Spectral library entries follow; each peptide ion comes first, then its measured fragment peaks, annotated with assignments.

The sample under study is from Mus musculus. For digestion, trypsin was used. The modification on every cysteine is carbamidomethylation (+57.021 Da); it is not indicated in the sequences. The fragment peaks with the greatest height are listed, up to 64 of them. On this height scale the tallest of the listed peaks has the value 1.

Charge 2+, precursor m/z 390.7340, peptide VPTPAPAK
101.071:0.113
102.055:0.087
110.072:0.747
120.081:0.177
129.066:0.080
129.102:0.837 (y1-18)
130.086:0.250 (y1-17)
136.076:0.256
141.102:0.080
143.118:0.082
147.113:0.401 (y1)
149.023:0.258
158.092:0.081
159.113:0.076
169.097:0.075
169.133:0.182 (a2)
171.113:0.290
175.119:0.516
183.113:0.090
186.123:0.135
187.108:0.074
197.128:0.168 (b2)
199.107:0.343
208.108:0.073
231.097:1.000
234.145:0.078
235.118:0.072
239.114:0.182
242.150:0.120 (y5(2+))
246.155:0.094
250.165:0.073
264.659:0.084
283.670:0.065 (y6-18(2+))
292.104:0.103
297.156:0.072
315.202:0.415 (y3)
321.177:0.188
325.673:0.086
336.132:0.075
341.200:0.431 (y7(2+))
348.166:0.130
354.139:0.307
374.216:0.146
386.239:0.124 (y4)
407.168:0.068
409.221:0.059
423.209:0.069
426.211:0.066
445.252:0.199
451.193:0.122
483.292:0.805 (y5)
504.257:0.076
516.288:0.283
522.267:0.150
550.260:0.156
576.346:0.153
584.340:0.262 (y6)
594.267:0.071
627.326:0.067
644.350:0.132
681.281:0.233
681.415:0.174
718.325:0.072
743.420:0.072
Probability: 0.99

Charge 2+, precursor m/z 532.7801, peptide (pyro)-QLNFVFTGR
101.071:0.018 (Q immonium)
110.071:0.081
112.087:0.024 (R-17 immonium)
115.086:0.027
120.081:0.384 (F immonium)
129.103:0.075
130.065:0.019
130.087:0.018
136.075:0.053
141.066:0.018
147.112:0.036
158.092:0.053 (y1-17)
166.061:0.019
175.119:0.144 (y1)
183.149:0.115
197.128:0.175 (a2)
201.124:0.017
207.113:0.017 (b2-18)
211.143:0.055
215.114:0.049 (y2-17)
217.099:0.022
219.149:0.059 (internal FV-28)
225.123:0.167 (b2)
232.140:0.104 (y2)
234.124:0.094 (internal NF-28)
247.143:0.027 (internal FV)
249.123:0.021 (internal FT)
251.151:0.017
262.118:0.028 (internal NF)
270.107:0.018
271.177:0.028
288.201:0.030
294.143:0.042
302.169:0.065
311.172:0.033 (a3)
316.164:0.091 (y3-17)
320.848:0.016
330.176:0.016
333.188:0.202 (y3)
339.166:0.823 (b3)
361.185:0.018 (internal NFV)
384.260:0.026
401.188:0.018
436.235:0.020
441.212:0.056
444.293:0.146
445.226:0.019
458.238:0.150 (a4)
462.243:0.043 (y4-18)
463.230:0.049 (y4-17)
480.256:1.000 (y4)
486.233:0.189 (b4)
540.281:0.127
557.376:0.174
562.299:0.022 (y5-17)
579.325:0.609 (y5)
615.327:0.021
633.311:0.016
670.458:0.048
715.357:0.044
726.393:0.175 (y6)
736.375:0.019
767.513:0.104
828.445:0.034
Probability: 0.99

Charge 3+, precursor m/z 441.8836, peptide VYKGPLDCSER
102.055:0.053 (E immonium)
105.066:0.061
110.071:0.076
120.081:0.331
129.102:0.634
130.086:0.160
131.118:0.057
133.043:0.119 (C(cam) immonium)
136.076:0.343 (Y immonium)
144.080:0.089
147.113:0.403
155.081:0.061
159.113:0.173
175.119:0.286 (y1)
187.107:0.132
235.143:0.074 (a2)
235.658:0.051
255.108:0.073
267.147:0.052
268.152:0.119
272.134:0.101
292.165:0.066
294.180:0.106
298.181:0.084
310.175:0.063
348.669:0.106
357.226:0.057
381.213:0.079
385.219:0.267
388.229:0.103
391.192:0.063 (y3)
392.183:0.059
403.201:0.120
404.704:0.153
413.710:0.069
430.230:0.069
435.902:0.161
470.307:0.194
480.281:0.107
492.770:0.069
498.303:1.000
514.236:0.079
531.256:0.243 (y9(2+))
535.298:0.161
536.300:0.238
540.793:0.054
541.299:0.124
551.219:0.137 (y4)
632.311:0.118
642.291:0.083
666.246:0.118 (y5)
694.321:0.055
695.328:0.126
696.331:0.420
711.352:0.313
712.345:0.122
729.363:0.134
730.351:0.066
765.349:0.088
782.358:0.121
783.364:0.760
808.401:0.051
876.387:0.064 (y7)
933.407:0.289 (y8)
Probability: 0.99